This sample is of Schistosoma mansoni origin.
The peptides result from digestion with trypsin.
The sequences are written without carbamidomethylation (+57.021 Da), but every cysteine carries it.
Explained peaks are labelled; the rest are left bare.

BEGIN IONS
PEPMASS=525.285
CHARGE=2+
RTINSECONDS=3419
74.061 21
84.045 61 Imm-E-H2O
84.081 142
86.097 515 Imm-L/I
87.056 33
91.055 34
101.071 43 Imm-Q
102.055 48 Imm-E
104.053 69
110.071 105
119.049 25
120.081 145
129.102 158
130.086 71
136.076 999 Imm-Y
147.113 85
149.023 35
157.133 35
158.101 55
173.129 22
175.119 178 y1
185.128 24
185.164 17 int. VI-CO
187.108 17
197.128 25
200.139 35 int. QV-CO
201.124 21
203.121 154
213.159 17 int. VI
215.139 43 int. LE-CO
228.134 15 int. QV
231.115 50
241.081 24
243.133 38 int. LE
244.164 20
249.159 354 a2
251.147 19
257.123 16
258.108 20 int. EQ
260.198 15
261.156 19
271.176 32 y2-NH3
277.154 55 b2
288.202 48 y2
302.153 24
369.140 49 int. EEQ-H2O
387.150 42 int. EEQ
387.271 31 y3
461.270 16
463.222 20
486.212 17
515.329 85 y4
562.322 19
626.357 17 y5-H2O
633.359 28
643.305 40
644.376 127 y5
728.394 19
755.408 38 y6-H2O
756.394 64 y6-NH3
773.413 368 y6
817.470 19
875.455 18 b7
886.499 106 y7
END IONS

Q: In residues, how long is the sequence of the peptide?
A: 8 residues in total.

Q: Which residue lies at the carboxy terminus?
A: Arginine (R)

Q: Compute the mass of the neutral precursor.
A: The calculation (m/z − 1.00728) × 2 returns 1048.555 Da.

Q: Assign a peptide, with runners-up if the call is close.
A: YLEEQVIR 99%
Further peaks fit a co-eluting peptide: MVALATSNLK, charge 2, m/z 524.30; its peaks: y1 147.113, b2 231.115, y2 260.198, b3 302.153, y4 461.270, y5 562.322, y6 633.359